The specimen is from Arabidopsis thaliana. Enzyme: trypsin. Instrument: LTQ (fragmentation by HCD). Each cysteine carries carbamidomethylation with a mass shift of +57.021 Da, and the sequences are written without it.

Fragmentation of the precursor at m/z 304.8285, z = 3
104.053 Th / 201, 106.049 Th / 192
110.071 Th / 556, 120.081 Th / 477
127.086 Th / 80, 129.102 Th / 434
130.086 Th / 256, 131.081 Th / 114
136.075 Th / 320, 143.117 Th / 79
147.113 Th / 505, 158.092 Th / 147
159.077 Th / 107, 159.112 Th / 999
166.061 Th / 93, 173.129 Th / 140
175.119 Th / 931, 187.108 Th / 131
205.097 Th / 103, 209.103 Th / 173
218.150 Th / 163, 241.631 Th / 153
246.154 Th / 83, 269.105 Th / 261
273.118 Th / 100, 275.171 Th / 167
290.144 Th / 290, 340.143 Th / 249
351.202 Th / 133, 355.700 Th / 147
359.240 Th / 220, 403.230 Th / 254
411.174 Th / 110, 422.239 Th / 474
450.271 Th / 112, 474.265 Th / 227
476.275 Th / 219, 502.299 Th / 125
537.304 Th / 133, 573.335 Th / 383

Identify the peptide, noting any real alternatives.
{"AMHAVIDR": 0.99}

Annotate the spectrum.
104.053 -> Imm-M | 110.071 -> Imm-H | 158.092 -> y1-NH3 | 175.119 -> y1 | 273.118 -> y2-NH3 | 290.144 -> y2 | 340.143 -> b3 | 355.700 -> y6++ | 403.230 -> y3 | 502.299 -> y4 | 573.335 -> y5

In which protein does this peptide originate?
Ribulose bisphosphate carboxylase large chain (rbcL, O03042), residues 296 to 303.

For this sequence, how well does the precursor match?
Calculated m/z: 304.8289; error: -1.1 ppm.